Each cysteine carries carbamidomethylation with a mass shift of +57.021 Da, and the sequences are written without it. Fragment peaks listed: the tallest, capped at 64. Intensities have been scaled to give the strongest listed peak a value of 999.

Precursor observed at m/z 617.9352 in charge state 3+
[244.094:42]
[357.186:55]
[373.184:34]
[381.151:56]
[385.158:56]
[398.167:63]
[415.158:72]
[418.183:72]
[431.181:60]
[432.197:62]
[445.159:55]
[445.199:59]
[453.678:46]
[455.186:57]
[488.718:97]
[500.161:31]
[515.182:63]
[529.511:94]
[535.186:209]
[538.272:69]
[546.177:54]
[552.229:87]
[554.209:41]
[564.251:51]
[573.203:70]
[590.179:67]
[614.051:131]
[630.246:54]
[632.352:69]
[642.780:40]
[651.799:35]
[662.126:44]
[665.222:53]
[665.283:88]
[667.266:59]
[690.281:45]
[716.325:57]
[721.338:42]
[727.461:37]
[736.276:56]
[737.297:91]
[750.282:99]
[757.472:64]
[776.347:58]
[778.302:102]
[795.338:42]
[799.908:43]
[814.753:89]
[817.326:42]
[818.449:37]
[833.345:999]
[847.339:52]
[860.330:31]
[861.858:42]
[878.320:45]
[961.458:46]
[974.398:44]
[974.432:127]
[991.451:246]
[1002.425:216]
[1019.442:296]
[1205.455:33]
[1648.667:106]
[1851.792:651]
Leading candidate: WGQGSNDRAAVCGECGK (prob. 0.60)
Observed mass: 1850.784 Da
Marked peaks: 642.780 (b_12-18^2+) | 651.799 (b_12^2+) | 833.345 (y_16^2+) | 1648.667 (b_15) | 1851.792 (precursor)

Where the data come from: Species: Mus musculus. The sample: material: sperm from caudal epididymis; time: 8 weeks old; multiplexed genotypes: Tmem232 knockout and wild type. Enzyme: trypsin. Data were collected on timsTOF Pro. Processing: isotope clusters collapsed and converted to charge 1; other peaks left as measured.